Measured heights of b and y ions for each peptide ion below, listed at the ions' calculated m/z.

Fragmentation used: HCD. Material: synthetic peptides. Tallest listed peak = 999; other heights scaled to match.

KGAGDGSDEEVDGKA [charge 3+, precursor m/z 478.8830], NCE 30
186.12	438	b2
218.15	123	y2
245.14	146	y5++
257.16	101	b3
275.17	550	y3
314.18	56	b4
374.18	56	y7++
390.20	999	y4
429.21	213	b5
486.23	224	b6
489.27	875	y5
573.26	348	b7
618.31	426	y6
688.29	831	b8
747.35	123	y7
817.33	550	b9
862.38	79	y8
946.37	415	b10

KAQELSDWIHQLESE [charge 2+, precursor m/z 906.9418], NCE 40
148.06	381	y1
200.14	500	b2
235.09	761	y2
328.20	500	b3
364.14	95	y3
457.24	262	b4
477.22	48	y4
570.32	381	b5
604.81	714	b10++
657.36	167	b6
668.84	476	b11++
742.34	975	y6
743.35	190	y12++
772.38	690	b7
789.90	48	b13++
855.42	119	y7
958.46	642	b8
1071.55	999	b9
1208.61	285	b10
1243.56	48	y10

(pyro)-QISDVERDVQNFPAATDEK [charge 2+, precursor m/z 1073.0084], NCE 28
147.11	170	y1
276.16	689	y2
391.18	210	y3
427.18	60	b4
492.23	360	y4
513.25	10	b9++
526.25	40	b5
563.27	290	y5
577.28	20	b10++
634.30	130	y6
655.29	10	b6
707.83	80	b12++
731.36	999	y7
745.87	130	y13++
756.36	10	b13++
810.39	30	y14++
811.39	50	b7
859.92	350	y15++
878.43	190	y8
917.43	30	y16++
926.42	150	b8
960.95	40	y17++
992.47	130	y9
1025.49	170	b9
1120.53	70	y10
1153.55	210	b10
1219.60	70	y11
1267.59	230	b11
1334.62	20	y12
1414.66	619	b12
1511.71	20	b13
1582.75	120	b14
1619.77	10	y14
1653.79	130	b15
1754.83	40	b16
1869.86	220	b17
1998.90	40	b18

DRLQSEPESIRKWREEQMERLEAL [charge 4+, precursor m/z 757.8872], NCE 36
132.10	300	y1
203.14	200	y2
272.14	200	b2
513.28	200	b4
600.31	200	b5
680.68	200	b16+++
692.03	599	y16+++
702.35	200	y11++
767.40	999	y18+++
810.41	200	y19+++
839.42	200	y20+++
859.44	100	y13++
882.11	100	y21+++
919.80	100	y22+++
955.45	200	b8

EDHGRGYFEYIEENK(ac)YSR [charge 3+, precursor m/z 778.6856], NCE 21
175.12	70	y1
262.15	140	y2
425.21	220	y3
484.23	80	y7++
540.77	150	y8++
546.23	440	b9++
595.32	60	y4
622.30	150	y9++
627.76	999	b10++
684.30	719	b11++
709.36	300	y5
748.83	609	b12++
760.36	70	y11++
813.35	290	b13++
838.41	579	y6
870.37	50	b14++
955.42	240	b15++
967.45	979	y7
976.96	160	y15++
1036.95	170	b16++
1080.53	390	y8
1091.45	150	b9
1243.60	80	y9
1254.52	190	b10

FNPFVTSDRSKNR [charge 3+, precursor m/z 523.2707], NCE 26
262.12	180	b2
330.70	10	y5++
482.25	70	y8++
531.79	110	y9++
605.32	100	y10++
653.85	999	y11++
710.87	30	y12++

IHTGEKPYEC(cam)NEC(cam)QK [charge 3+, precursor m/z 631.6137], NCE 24
147.11	30	y1
251.15	380	b2
352.20	60	b3
435.20	20	y3
538.26	10	b5
564.24	10	y4
608.28	10	b10++
614.24	60	y9++
666.36	10	b6
678.29	50	y5
729.82	20	b12++
771.32	160	y12++
809.83	10	b13++
821.85	999	y13++
838.32	40	y6
890.37	20	y14++
967.36	30	y7
1227.48	60	y9

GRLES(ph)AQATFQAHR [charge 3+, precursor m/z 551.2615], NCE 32
175.12	330	y1
214.13	30	b2
256.14	50	y4++
312.18	210	y2
327.21	20	b3
329.67	170	y5++
380.20	200	y6++
383.21	559	y3
411.68	40	b7++
415.72	150	y7++
447.20	70	b8++
456.26	120	b4
497.72	30	b9++
511.27	899	y4
515.26	30	y9++
658.34	999	y5
694.29	50	b6
759.39	929	y6
822.35	260	b7
830.43	649	y7
893.39	140	b8
958.49	30	y8

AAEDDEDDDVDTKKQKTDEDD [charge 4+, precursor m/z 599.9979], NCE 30
134.04	320	y1
143.08	759	b2
249.07	140	y2
272.12	130	b3
378.11	50	y3
387.15	90	b4
474.56	70	y12+++
502.18	230	b5
512.91	70	y13+++
551.25	60	y14+++
553.77	70	y9++
589.59	90	y15+++
594.19	70	y5
604.29	480	y10++
631.22	120	b6
632.60	40	y16+++
661.81	999	y11++
670.95	130	y17+++
709.29	170	y18+++
711.34	589	y12++
722.28	80	y6
752.30	50	y19+++
768.85	639	y13++
826.37	749	y14++
850.34	80	y7
861.27	80	b8
883.88	969	y15++
948.40	330	y16++
976.30	140	b9
978.44	100	y8
1005.92	250	y17++
1063.43	280	y18++
1207.58	60	y10

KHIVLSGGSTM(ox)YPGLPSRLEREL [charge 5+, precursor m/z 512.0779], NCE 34
127.09	10	b3+++
132.10	120	y1
239.66	10	b4++
266.16	40	b2
296.20	10	b5++
379.25	50	b3
396.74	20	b8++
417.25	20	y3
422.91	160	y11+++
440.26	20	b9++
478.31	70	b4
490.78	50	b10++
500.28	170	y8++
546.29	30	y4
556.82	30	y9++
564.30	40	b11++
585.34	240	y10++
591.40	30	b5
633.34	10	b18+++
633.86	999	y11++
715.39	130	y12++
788.91	20	y13++
792.47	20	b8
980.55	10	b10

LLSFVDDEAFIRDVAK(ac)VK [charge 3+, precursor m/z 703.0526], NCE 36
147.11	549	y1
227.18	819	b2
246.18	509	y2
314.21	210	b3
416.29	290	y3
429.26	20	y7++
487.32	170	y4
559.34	80	y9++
586.39	180	y5
594.86	230	y10++
659.38	519	y11++
701.42	60	y6
716.89	490	y12++
774.41	909	y13++
823.94	879	y14++
857.52	170	y7
897.48	360	y15++
940.99	999	y16++
970.60	200	y8
997.53	100	y17++
1117.67	270	y9
1188.71	260	y10
1317.75	140	y11
1432.78	160	y12
1547.81	270	y13
1646.87	60	y14

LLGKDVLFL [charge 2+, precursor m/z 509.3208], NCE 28
132.10	380	y1
227.18	210	b2
279.17	579	y2
370.24	40	b7++
392.25	10	y3
412.29	20	b4
443.77	20	b8++
452.78	10	y8++
527.32	50	b5
626.39	320	b6
734.44	10	y6
739.47	999	b7
791.47	699	y7
886.54	420	b8
904.55	180	y8

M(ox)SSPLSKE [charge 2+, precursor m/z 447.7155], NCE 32
148.06	290	y1
235.07	799	b2
276.16	430	y2
287.17	579	y5++
322.11	100	b3
363.19	769	y3
476.27	300	y4
573.32	999	y5
660.36	340	y6
747.39	200	y7

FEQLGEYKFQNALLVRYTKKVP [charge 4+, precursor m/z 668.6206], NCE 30
215.14	14	y2
277.12	999	b2
405.18	500	b3
518.26	55	b4
575.28	14	b5
602.36	69	y15+++
656.72	194	y16+++
699.73	125	y17+++
718.74	888	y18+++
756.44	666	y19+++
765.46	153	y13++
799.12	874	y20+++
839.00	222	y14++
842.14	264	y21+++
903.04	111	y15++
984.58	55	y16++
1077.61	166	y18++